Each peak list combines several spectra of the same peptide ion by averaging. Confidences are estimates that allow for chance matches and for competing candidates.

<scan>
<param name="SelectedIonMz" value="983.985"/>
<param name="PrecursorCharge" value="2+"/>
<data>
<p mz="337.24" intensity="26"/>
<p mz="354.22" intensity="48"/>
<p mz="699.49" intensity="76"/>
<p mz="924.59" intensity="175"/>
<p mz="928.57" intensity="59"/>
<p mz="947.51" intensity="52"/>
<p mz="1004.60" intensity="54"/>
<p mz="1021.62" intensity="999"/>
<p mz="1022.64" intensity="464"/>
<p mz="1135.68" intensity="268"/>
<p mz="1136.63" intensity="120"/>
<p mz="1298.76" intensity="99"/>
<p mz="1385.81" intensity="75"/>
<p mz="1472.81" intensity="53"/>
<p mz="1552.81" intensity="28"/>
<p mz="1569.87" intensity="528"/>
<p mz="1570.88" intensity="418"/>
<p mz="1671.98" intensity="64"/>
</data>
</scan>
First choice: PAQTPSSYNPPQQPAEVR (confidence 0.90)
Formula: C85H131N25O29; Bond coverage: 8 of 17; Order not fixed by the main ion series: P1-T4, P11-Q12, Q13-R18
Fragment matches:
699.49: y(6)
924.59: y(8)
928.57: b(9)-H2O
1004.60: y(9)-NH3
1021.62: y(9)
1022.64: y(9) 13C
1135.68: y(10)
1136.63: y(10) 13C
1298.76: y(11)
1385.81: y(12)
1472.81: y(13)
1552.81: y(14)-NH3
1569.87: y(14)
1570.88: y(14) 13C

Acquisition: In terms of species, the sample is from Zea mays. MS2 fragmentation method: HCD. MS2 resolution: low (0.5 m/z tolerance).